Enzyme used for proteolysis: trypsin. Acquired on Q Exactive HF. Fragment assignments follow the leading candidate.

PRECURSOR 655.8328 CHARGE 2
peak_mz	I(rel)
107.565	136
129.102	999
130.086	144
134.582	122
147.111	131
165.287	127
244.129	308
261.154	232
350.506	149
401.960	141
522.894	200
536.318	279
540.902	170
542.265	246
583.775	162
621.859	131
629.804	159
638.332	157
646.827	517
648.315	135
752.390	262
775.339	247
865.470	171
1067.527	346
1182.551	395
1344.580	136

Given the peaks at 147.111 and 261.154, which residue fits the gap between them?
The residue mass of asparagine (N) is 114.043, which matches the gap of 114.043.

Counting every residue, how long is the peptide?
11 residues long.

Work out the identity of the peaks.
y1: 147.111
y2: 261.154
y4: 536.318
y6: 752.390
y7: 865.470
y9: 1067.527
y10: 1182.551
b2: 244.129
b7: 775.339
y1-18: 129.102
y1-17: 130.086
precursor-18^2: 646.827

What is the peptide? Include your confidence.
KDSDLTDKFNK
Chance of being right: 0.99